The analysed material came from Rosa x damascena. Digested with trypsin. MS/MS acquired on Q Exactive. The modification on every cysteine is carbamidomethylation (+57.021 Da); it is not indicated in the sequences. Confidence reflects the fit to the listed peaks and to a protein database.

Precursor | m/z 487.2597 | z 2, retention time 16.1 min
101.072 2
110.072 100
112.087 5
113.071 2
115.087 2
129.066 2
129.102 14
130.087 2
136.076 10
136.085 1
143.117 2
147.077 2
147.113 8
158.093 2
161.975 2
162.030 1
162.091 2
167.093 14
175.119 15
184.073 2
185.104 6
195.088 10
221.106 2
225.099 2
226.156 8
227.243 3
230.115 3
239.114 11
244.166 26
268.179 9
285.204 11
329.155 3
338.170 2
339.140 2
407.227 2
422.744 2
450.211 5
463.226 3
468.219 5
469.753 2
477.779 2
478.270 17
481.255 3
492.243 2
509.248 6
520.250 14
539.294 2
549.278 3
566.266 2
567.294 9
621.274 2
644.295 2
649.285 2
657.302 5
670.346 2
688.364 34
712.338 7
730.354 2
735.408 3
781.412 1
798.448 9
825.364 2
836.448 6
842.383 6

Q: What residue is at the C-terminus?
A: K, lysine.

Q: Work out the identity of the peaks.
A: 110.072 [imm(H)], 244.166 [y2], 129.102 [y1-H2O], 239.114 [b2], 136.076 [imm(Y)], 567.294 [b5], 147.113 [y1], 226.156 [y2-H2O], 712.338 [b6-H2O], 836.448 [y7], 468.219 [b4], 450.211 [b4-H2O], 230.115 [internal-TQ], 549.278 [b5-H2O], 735.408 [y6], 730.354 [b6], 539.294 [a5], 407.227 [y3], 492.243 [internal-TQVY], 101.072 [imm(Q)], 221.106 [b2-H2O], 130.087 [y1-NH3]

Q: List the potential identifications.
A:
* HTTQVYPK	99%

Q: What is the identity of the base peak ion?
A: m/z 110.072 is assigned as imm(H), that is, the immonium ion of histidine.

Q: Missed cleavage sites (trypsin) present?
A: Count: 0.